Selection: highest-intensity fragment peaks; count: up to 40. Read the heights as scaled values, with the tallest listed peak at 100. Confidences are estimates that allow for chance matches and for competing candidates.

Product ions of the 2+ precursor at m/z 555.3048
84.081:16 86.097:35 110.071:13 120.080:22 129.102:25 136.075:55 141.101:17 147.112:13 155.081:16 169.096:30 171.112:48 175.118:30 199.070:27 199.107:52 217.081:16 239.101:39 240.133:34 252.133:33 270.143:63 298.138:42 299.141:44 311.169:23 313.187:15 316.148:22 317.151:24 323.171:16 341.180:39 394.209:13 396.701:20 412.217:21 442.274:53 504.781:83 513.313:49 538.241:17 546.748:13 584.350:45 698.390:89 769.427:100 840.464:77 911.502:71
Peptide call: TPAAANAAPVAR
Reliability: very strong
Chemical formula: C47H80N16O15
Cleavages seen: 9 of 11
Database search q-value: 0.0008
Measured neutral mass: 1108.595 Da
Termini: one end was not made by the enzyme
Ions assigned: y8 = 769.427; y7 = 698.390; y11(2+) = 504.781; y9 = 840.464; y10 = 911.502; b3 = 270.143; y4 = 442.274; b2 = 199.107; y5 = 513.313; a2 = 171.112; y6 = 584.350; b4 = 341.180; int. PAA = 240.133; b3-18 = 252.133; y1 = 175.118; int. PA = 169.096; int. PAAA = 311.169; b5 = 412.217; int. PA-28 = 141.101; b4-18 = 323.171; a4 = 313.187; b5-18 = 394.209

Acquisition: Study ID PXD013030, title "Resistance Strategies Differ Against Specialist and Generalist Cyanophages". Experimental condition: organism: Synechococcus; treatment: cyanophage infection. Proteins were cut into peptides with trypsin. Measured on Q Exactive (HCD).